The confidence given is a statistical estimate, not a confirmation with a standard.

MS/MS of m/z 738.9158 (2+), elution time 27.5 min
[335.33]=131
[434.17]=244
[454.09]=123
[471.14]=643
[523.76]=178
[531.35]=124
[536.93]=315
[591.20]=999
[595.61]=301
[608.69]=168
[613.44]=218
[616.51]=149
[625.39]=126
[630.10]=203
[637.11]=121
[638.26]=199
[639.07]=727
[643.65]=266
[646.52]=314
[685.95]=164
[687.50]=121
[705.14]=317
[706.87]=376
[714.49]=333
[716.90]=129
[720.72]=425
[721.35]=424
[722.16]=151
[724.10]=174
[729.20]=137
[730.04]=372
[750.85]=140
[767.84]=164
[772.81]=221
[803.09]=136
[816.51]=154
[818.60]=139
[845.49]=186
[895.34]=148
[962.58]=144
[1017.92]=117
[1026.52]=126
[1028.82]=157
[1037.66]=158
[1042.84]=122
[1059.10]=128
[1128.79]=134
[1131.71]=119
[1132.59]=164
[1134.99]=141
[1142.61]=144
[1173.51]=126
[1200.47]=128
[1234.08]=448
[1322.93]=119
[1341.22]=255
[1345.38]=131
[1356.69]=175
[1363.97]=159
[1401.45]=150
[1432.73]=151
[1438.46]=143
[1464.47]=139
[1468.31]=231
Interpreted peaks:
m/z 639.07: y11++
m/z 730.04: precursor-H2O++
m/z 595.61: y10++
m/z 643.65: b6
m/z 772.81: b7
m/z 1037.66: b9
m/z 962.58: y8
m/z 1322.93: b12
Peptide candidates: {"SISVQQEK[+8.0142]ETIAK[+8.0142]": "98%"}
Share of listed intensity explained: 17% | Bonds covered: 7 of 12 | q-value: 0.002 | From protein: ATP synthase peripheral stalk subunit b, mitochondrial (Atp5pb, Q9CQQ7) | Protein positions: 226-238 | Species: Mus musculus | Order not shown by the fragments: S1-I2, V4-Q5, K8-E9, T10-A12

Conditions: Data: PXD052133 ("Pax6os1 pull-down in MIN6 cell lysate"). Sample origin: Mus musculus. The peptides come from proteins digested with trypsin. MS/MS on Orbitrap Fusion, fragmentation by CID. MS2 resolution: low (0.5 m/z tolerance).